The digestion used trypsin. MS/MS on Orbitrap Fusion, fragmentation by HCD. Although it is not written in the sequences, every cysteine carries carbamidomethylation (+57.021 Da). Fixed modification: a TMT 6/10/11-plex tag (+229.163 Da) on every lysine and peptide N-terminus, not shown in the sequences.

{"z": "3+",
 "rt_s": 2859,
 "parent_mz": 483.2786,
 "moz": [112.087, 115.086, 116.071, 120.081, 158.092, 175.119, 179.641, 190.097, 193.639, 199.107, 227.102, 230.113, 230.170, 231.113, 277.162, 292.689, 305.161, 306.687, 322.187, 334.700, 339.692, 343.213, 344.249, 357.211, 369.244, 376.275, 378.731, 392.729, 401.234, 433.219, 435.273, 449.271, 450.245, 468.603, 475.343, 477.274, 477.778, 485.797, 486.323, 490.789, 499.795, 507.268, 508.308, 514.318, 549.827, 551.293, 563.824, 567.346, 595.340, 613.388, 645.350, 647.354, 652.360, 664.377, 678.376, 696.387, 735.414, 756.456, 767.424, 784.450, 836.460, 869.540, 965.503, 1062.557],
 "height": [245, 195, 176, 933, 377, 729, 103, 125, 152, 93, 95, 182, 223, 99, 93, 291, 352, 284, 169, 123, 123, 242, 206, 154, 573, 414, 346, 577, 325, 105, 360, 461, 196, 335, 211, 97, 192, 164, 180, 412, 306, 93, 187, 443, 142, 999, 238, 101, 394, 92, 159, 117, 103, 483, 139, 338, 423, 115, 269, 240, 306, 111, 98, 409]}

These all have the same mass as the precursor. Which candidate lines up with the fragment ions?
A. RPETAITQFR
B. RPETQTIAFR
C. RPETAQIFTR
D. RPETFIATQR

Pick A, RPETAITQFR.

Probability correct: 0.99
Identified fragments: 112.087 immonium R-NH3, 120.081 immonium F, 158.092 y1-NH3, 175.119 y1, 193.639 b1 2+, 199.107 PE-CO internal, 227.102 PE internal, 230.113 TQ internal, 230.170 whole tag, 305.161 y2-NH3, 306.687 b3 2+, 322.187 y2, 357.211 b4 2+, 392.729 b5 2+, 433.219 y3-NH3, 449.271 b6 2+, 450.245 y3, 477.274 precursor-H2O 3+, 490.789 b7-H2O 2+, 499.795 b7 2+, 551.293 y4, 563.824 b8 2+, 595.340 b3-NH3, 647.354 y5-NH3, 664.377 y5, 696.387 b4-NH3, 735.414 y6, 756.456 a5, 767.424 b5-NH3, 784.450 b5, 836.460 y7, 965.503 y8, 1062.557 y9